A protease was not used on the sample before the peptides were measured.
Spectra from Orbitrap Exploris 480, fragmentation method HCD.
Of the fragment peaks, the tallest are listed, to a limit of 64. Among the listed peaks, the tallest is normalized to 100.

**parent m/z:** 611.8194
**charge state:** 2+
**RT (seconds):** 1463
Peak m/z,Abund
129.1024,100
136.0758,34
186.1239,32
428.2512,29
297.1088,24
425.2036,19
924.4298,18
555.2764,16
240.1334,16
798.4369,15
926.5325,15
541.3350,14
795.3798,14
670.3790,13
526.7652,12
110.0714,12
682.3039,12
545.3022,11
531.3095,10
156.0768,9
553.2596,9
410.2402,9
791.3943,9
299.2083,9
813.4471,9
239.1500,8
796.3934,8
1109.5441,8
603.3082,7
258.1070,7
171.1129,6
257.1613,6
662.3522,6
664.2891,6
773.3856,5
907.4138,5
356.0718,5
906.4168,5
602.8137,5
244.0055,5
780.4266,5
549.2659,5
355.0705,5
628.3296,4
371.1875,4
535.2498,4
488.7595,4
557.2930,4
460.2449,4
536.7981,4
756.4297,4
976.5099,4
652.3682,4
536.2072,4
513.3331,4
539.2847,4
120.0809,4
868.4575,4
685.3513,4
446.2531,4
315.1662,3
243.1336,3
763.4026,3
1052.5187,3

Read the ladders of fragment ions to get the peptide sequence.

The precursor ion at m/z 611.8194 carries charge 2+, so its neutral mass is 1221.624 Da.

Beginning at water plus a proton (19.018), read the y ions from the C-terminus:
y2 297.1088: +278.0910 = perhaps D + Y, or F + M, or M + M(+15.99) (order unknown)
y3 425.2036: +128.0948 = K
y4 553.2596: +128.0560 = Q
y5 682.3039: +129.0443 = E
y6 795.3798: +113.0759 = L/I
y7 924.4298: +129.0500 = E
y8 1052.5187: +128.0889 = K
y9 1109.5441: +57.0254 = G
From the final y ion to the whole peptide (MH+): 113.09 = L/I

b-ion series, N-terminus onward, starting at 1.007 (a proton):
b2 171.1129: +170.1056 = perhaps A + V, or G + L/I (order unknown)
b3 299.2083: +128.0954 = K
b4 428.2512: +129.0429 = E
b5 541.3350: +113.0838 = L/I
b6 670.3790: +129.0440 = E
b7 798.4369: +128.0579 = Q
b8 926.5325: +128.0956 = K
Going from the last b ion to the whole peptide (MH+ minus water): 278.09 = perhaps D + Y, or M + M(+15.99) (order unknown)

Partial sequence: LGKELEQK[278.0910]. Leu and Ile weigh the same, so both are written L.

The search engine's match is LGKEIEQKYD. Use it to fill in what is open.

278.0910 = YD (calculated 278.090)
Total: 1221.624 Da calculated, 1221.624 Da from the precursor.

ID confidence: 99%
Fragment ions:
y2: 297.11
y3: 425.20
y4: 553.26
y5: 682.30
y6: 795.38
y7: 924.43
y8: 1052.52
y8^2: 526.77
y9: 1109.54
y9^2: 555.28
b2: 171.11
b3: 299.21
b4: 428.25
b5: 541.34
b6: 670.38
b7: 798.44
b8: 926.53
b9^2: 545.30
y4-H2O: 535.25
y5-H2O: 664.29
y7-H2O: 906.42
y7-NH3: 907.41
b4-H2O: 410.24
b6-H2O: 652.37
b7-H2O: 780.43
precursor-H2O^2: 602.81
precursor-NH3^2: 603.31
internal GK: 186.12
internal EI: 243.13
internal QK: 257.16
internal EQ: 258.11
internal GKE: 315.17
internal EQKY: 549.27
imm(Y): 136.08